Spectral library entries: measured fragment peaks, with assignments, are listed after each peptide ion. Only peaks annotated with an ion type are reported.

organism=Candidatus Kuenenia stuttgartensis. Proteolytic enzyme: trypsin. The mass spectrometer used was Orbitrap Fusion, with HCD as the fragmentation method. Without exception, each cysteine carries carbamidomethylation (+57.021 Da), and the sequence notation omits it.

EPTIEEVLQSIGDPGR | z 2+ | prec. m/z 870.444
310.141	117	b(3)-H2O
329.195	999	y(3)
358.164	113	int EEV
423.225	223	b(4)-H2O
501.244	161	y(5)
552.269	195	b(5)-H2O
681.312	198	b(6)-H2O
701.361	267	y(7)
780.382	108	b(7)-H2O
829.421	230	y(8)
942.504	386	y(9)
1041.574	191	y(10)
1170.616	223	y(11)
1299.660	288	y(12)
Probability correct: 99%

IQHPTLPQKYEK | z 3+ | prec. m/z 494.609
129.103	277	y(1)-H2O
130.087	125	y(1)-NH3
136.076	72	immonium Y
147.114	210	y(1)
171.114	83	int PT-CO
181.098	144	int PT-H2O
199.109	125	int PT
211.109	70	y(3)-H2O 2+
225.125	122	b(2)-NH3
226.120	182	int PQ
235.120	395	int HP
242.151	170	b(2)
258.146	110	y(2)-H2O
266.126	76	int QH
276.157	100	y(2)
280.154	87	b(5)-H2O 2+
289.160	68	b(5) 2+
336.168	58	int HPT
354.215	165	int PQK
361.200	74	b(3)-H2O
379.211	408	b(3)
396.718	334	y(6) 2+
414.230	95	y(10) 3+
439.221	210	y(3)
449.253	65	b(8)-H2O 2+
517.279	117	int PQKY
552.311	446	y(9) 2+
559.302	153	b(5)-H2O
567.317	219	y(4)
577.312	188	b(5)
611.836	277	y(10)-H2O 2+
620.841	196	y(10) 2+
646.323	147	int PQKYE
672.386	88	b(6)-H2O
676.358	85	y(11)-NH3 2+
678.347	82	y(5)-NH3
690.397	169	b(6)
695.375	115	y(5)
774.418	88	y(6)-H2O
792.429	999	y(6)
905.514	181	y(7)
988.551	75	y(8)-H2O
1006.562	192	y(8)
1103.615	341	y(9)
Probability correct: 99%

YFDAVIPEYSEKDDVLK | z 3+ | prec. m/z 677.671
120.082	308	immonium F
129.103	49	y(1)-H2O
130.087	38	y(1)-NH3
136.077	999	immonium Y
143.119	31	int AV-CO
147.114	106	y(1)
159.077	37	int DA-CO
171.114	50	int AV
185.166	67	int VI-CO
187.072	186	int DA
199.109	61	int PE-CO
213.161	25	int VI
227.104	130	int PE
258.146	51	int EK
260.198	58	y(2)
263.104	64	int FD
283.146	886	a(2)
286.141	618	int DAV
311.141	148	b(2)
334.142	144	int FDA
359.267	40	y(3)
390.168	47	int PEY
399.226	61	int DAVI
426.168	222	b(3)
433.211	90	int FDAV
474.295	37	y(4)
497.206	55	b(4)
548.783	74	y(9) 2+
589.322	42	y(5)
596.275	23	b(5)
606.244	32	int PEYSE
613.305	30	y(10) 2+
652.826	32	y(11)-H2O 2+
661.831	913	y(11) 2+
717.418	60	y(6)
718.373	224	y(12) 2+
734.338	27	int PEYSEK
846.462	48	y(7)
860.939	35	y(15) 2+
933.494	133	y(8)
1096.558	195	y(9)
1225.600	72	y(10)
1304.644	58	y(11)-H2O
1322.654	916	y(11)
1435.736	50	y(12)
Probability correct: 99%

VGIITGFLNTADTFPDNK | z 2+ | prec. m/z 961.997
120.081	399	immonium F
261.157	189	y(2)
270.183	481	b(3)
284.198	115	int GII
473.238	999	y(4)
620.307	235	y(5)
721.356	202	y(6)
836.381	147	y(7)
907.421	133	y(8)
1008.469	120	y(9)
1122.512	285	y(10)
1235.597	219	y(11)
1236.599	239	y(11) M+1
1382.662	127	y(12)
1439.690	223	y(13)
1540.735	212	y(14)
1541.737	223	y(14) M+1
Probability correct: 99%

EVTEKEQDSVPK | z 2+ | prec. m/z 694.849
129.103	135	y(1)-H2O
147.114	70	y(1)
201.125	185	a(2)
211.109	30	b(2)-H2O
226.156	159	y(2)-H2O
229.119	70	b(2)
231.099	33	int TE
244.167	999	y(2)
312.157	58	b(3)-H2O
330.168	29	b(3)
343.236	32	y(3)
430.269	109	y(4)
441.200	33	b(4)-H2O
459.210	24	b(4)
465.750	45	y(8) 2+
501.233	21	int KEQD
521.267	26	y(9)-H2O 2+
545.298	30	y(5)
580.796	204	y(10) 2+
630.331	49	y(11) 2+
673.354	51	y(6)
685.847	218	precursor-H2O 2+
698.338	36	b(6)-H2O
716.349	41	b(6)
802.398	128	y(7)
844.411	22	b(7)
930.494	109	y(8)
941.425	48	b(8)-H2O
959.437	89	b(8)
1028.460	43	b(9)-H2O
1046.467	39	b(9)
1059.536	61	y(9)
1117.543	27	a(10)
1127.527	96	b(10)-H2O
1145.537	112	b(10)
1160.585	133	y(10)
Probability correct: 99%